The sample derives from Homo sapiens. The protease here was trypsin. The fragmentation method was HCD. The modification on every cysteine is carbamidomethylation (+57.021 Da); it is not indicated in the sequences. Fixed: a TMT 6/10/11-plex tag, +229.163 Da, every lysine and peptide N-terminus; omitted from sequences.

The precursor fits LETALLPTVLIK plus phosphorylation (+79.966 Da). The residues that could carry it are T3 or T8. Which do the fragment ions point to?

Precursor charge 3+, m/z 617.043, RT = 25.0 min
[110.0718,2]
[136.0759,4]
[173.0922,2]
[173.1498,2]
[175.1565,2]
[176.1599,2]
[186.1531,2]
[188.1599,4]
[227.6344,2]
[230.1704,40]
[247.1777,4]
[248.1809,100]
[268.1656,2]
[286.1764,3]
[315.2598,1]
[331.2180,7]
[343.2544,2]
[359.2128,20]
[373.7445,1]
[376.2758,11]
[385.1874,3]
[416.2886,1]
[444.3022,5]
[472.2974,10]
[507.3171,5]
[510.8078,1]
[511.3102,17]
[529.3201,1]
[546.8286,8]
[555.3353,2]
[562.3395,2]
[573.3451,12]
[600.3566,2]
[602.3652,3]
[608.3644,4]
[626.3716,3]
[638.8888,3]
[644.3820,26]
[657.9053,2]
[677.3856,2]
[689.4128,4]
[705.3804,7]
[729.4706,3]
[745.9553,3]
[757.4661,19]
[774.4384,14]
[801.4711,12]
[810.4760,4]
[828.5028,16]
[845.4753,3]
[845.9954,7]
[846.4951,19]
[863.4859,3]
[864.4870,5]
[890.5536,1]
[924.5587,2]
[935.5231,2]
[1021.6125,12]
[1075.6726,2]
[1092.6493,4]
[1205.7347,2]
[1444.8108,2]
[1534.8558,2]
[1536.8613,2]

The site is T8: LETALLPT(ph)VLIK. Evidence: b3 at 573.3451, b4 at 644.3820 and b5 at 757.4661. Fits T8. Does not fit T3.

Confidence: high, 90%
Fragment matches:
  230.1704 whole tag
  644.3820 b4
  757.4661 b5
  573.3451 b3
  376.2758 y1
  472.2974 b2
  444.3022 a2
  689.4128 y10(2+)
  286.1764 internal TAL
  626.3716 b4-18
  729.4706 a5
  343.2544 b1
  555.3353 b3-18
  268.1656 internal TAL-18
  315.2598 a1